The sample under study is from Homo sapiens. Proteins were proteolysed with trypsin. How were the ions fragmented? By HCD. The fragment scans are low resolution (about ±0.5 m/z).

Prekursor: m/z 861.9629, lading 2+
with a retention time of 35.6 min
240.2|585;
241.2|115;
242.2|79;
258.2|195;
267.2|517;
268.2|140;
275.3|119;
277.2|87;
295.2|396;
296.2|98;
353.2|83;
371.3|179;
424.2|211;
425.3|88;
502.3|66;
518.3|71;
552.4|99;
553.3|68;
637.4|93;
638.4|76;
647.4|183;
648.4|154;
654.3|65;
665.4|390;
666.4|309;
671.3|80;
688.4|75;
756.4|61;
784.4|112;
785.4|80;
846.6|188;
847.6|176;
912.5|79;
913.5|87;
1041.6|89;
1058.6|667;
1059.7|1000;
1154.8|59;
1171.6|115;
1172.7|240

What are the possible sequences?
* FFEKLPDGTWNLKK, very high, 99%

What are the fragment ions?
1058.6 y9 | 267.2 a2 | 295.2 b2 | 665.4 b5 | 424.2 b3 | 258.2 y2-NH3 | 846.6 y7 | 647.4 b5-H2O | 371.3 y3-NH3 | 275.3 y2 | 1171.6 y10 | 552.4 b4 | 637.4 a5 | 1041.6 y9-NH3 | 277.2 b2-H2O | 688.4 y5 | 518.3 b9++ | 502.3 y4 | 1154.8 y10-NH3

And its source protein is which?
Dual specificity tyrosine-phosphorylation-regulated kinase 1A (DYRK1A, Q13627), residues 394 to 407.

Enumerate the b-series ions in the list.
b2, b3, b4, b5 and b9.

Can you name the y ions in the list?
y2, y4, y5, y7, y9 and y10.